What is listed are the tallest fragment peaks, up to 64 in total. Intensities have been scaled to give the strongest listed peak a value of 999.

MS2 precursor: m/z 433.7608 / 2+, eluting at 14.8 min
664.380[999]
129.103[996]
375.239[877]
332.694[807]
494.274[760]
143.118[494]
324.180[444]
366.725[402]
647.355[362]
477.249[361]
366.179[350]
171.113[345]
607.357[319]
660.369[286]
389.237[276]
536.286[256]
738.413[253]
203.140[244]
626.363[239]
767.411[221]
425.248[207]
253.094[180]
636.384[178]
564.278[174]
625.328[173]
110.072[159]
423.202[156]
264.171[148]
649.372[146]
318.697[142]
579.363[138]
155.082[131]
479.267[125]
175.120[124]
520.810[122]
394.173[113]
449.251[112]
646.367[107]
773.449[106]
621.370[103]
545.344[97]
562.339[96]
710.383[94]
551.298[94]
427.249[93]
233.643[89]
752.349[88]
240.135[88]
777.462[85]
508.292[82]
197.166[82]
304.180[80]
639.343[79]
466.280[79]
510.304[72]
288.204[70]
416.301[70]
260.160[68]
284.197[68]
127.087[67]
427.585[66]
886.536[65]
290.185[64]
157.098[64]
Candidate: KIDHIGIA
Match confidence: very high
Mods: none | Molecular formula: C39H67N11O11 | Calculated mass: 865.5022 Da | Mass error: +5.6 ppm | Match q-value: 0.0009 | Precursor neutral mass: 865.507 Da | Termini: one end was not made by the enzyme
Peak identities:
664.380[999] "b6"
129.103[996] "?"
375.239[877] "?"
332.694[807] "b6++"
494.274[760] "b4"
143.118[494] "int. IG-CO"
324.180[444] "b6-NH3++"
366.725[402] "?"
647.355[362] "b6-NH3"
477.249[361] "b4-NH3"
366.179[350] "int. IDH"
171.113[345] "int. IG"
607.357[319] "b5"
660.369[286] "?"
389.237[276] "b7++"
536.286[256] "?"
738.413[253] "y7"
203.140[244] "y2"
626.363[239] "?"
767.411[221] "?"
425.248[207] "precursor-NH3++"
253.094[180] "int. DH"
636.384[178] "a6"
564.278[174] "?"
625.328[173] "y6"
110.072[159] "imm H"
423.202[156] "int. DHIG"
264.171[148] "?"
649.372[146] "?"
318.697[142] "?"
579.363[138] "a5"
155.082[131] "?"
479.267[125] "?"
175.120[124] "?"
520.810[122] "?"
394.173[113] "?"
449.251[112] "?"
646.367[107] "b6-H2O"
773.449[106] "?"
621.370[103] "?"
545.344[97] "?"
562.339[96] "?"
710.383[94] "?"
551.298[94] "?"
427.249[93] "?"
233.643[89] "?"
752.349[88] "?"
240.135[88] "?"
777.462[85] "b7"
508.292[82] "?"
197.166[82] "?"
304.180[80] "b5++"
639.343[79] "?"
466.280[79] "a4"
510.304[72] "y5"
288.204[70] "?"
416.301[70] "?"
260.160[68] "y3"
284.197[68] "int. IGI"
127.087[67] "?"
427.585[66] "?"
886.536[65] "?"
290.185[64] "?"
157.098[64] "?"

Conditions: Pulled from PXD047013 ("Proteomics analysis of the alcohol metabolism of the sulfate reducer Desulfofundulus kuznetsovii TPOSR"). In terms of species, the sample is from Desulfofundulus sp. TPOSR. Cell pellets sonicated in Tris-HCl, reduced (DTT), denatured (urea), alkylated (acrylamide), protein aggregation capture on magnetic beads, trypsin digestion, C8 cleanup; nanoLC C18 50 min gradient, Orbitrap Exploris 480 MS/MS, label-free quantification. The sample: strain: TPOSR (DSM 110707); genome: GCF_011393055.1; material: cells; treatment: methanol (20 mM) as electron donor; time: mid-exponential phase. Enzyme used for proteolysis: trypsin. Instrument: Orbitrap Exploris 480; fragmentation: HCD.